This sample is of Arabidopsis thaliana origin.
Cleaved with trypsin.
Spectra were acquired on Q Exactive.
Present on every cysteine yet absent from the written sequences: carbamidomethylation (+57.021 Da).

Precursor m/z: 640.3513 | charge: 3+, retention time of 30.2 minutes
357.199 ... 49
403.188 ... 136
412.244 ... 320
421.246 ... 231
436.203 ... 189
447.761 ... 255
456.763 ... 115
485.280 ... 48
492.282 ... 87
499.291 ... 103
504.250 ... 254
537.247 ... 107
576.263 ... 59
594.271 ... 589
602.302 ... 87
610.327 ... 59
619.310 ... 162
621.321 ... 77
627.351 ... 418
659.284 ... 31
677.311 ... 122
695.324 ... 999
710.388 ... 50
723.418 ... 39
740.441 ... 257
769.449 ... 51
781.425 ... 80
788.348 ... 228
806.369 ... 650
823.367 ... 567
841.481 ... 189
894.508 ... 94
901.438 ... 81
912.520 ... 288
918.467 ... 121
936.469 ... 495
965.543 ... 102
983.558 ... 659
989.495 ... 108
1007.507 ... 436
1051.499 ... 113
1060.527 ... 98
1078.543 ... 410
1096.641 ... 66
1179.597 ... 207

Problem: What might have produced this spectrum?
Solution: AAKVEQITAALQTGTSSDK (very likely)

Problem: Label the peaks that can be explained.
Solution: 436.20 y4; 594.27 y6; 695.32 y7; 936.47 y9; 1007.51 y10; 1078.54 y11; 1179.60 y12; 499.29 b5; 627.35 b6; 740.44 b7; 841.48 b8; 421.25 b8(2+); 912.52 b9; 456.76 b9(2+); 983.56 b10; 492.28 b10(2+); 1096.64 b11; 576.26 y6-H2O; 677.31 y7-H2O; 403.19 y8-H2O(2+); 918.47 y9-H2O; 989.50 y10-H2O; 1060.53 y11-H2O; 610.33 b6-NH3; 412.24 b8-H2O(2+); 894.51 b9-H2O; 447.76 b9-H2O(2+); 965.54 b10-H2O

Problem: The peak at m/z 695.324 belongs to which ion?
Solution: m/z 695.324, ion y7, the last 7 residues (TGTSSDK), charge 1+.